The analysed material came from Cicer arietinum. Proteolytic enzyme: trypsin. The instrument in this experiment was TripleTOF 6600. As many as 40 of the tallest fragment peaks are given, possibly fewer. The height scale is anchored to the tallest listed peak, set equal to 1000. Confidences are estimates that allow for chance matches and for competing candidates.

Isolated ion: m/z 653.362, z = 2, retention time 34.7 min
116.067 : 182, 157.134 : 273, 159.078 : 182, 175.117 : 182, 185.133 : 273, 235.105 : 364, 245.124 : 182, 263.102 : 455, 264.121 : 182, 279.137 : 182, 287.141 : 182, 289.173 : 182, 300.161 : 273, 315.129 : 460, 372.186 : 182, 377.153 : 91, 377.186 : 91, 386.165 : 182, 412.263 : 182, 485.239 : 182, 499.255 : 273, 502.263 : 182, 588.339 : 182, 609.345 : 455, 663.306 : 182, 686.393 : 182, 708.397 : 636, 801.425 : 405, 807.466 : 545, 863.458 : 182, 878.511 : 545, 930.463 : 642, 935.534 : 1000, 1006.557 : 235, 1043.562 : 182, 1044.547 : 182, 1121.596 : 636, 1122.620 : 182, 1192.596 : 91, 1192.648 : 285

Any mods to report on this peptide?
None to report.

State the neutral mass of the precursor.
1304.709 Da. Working: subtract the proton mass 1.00728 from the m/z, then multiply by 2.

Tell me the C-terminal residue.
R = arginine.

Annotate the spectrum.
175.117 = y1 +R, 609.345 = y5, 708.397 = y6 +V, 807.466 = y7 +V, 878.511 = y8 +A, 935.534 = y9 +G, 1006.557 = y10 +A, 1121.596 = y11 +D, 1192.648 = y12 +A, 300.161 = b3 +LAD, 499.255 = b6 +AGA, 245.124 = y2-NH3, 157.134 = a2, 315.129 = internal ADAG

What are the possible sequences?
{"LADAGAVVSLFSR": "99%"}